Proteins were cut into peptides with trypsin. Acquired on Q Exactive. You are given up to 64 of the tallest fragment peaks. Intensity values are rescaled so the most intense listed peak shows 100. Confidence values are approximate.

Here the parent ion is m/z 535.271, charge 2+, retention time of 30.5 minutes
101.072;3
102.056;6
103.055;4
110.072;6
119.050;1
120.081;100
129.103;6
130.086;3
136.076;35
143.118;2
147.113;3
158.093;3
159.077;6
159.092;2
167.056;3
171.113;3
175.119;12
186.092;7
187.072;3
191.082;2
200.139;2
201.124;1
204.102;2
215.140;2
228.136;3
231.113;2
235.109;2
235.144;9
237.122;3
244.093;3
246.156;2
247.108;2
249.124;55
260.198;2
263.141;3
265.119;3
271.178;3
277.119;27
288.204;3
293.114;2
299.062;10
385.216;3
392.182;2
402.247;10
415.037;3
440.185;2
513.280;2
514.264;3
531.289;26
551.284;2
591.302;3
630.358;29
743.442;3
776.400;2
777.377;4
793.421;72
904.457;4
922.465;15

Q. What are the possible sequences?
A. FEYVENLR
Est. probability: 0.99

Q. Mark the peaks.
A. 102.056 = immonium E | 120.081 = immonium F | 136.076 = immonium Y | 158.093 = y1-NH3 | 175.119 = y1 | 200.139 = internal NL-CO | 228.136 = internal NL | 235.144 = internal YV-CO | 244.093 = internal EN | 249.124 = a2 | 263.141 = internal YV | 265.119 = internal EY-CO | 271.178 = y2-NH3 | 277.119 = b2 | 288.204 = y2 | 293.114 = internal EY | 392.182 = internal EYV | 402.247 = y3 | 440.185 = b3 | 513.280 = y4-H2O | 514.264 = y4-NH3 | 531.289 = y4 | 630.358 = y5 | 776.400 = y6-NH3 | 793.421 = y6 | 904.457 = y7-H2O | 922.465 = y7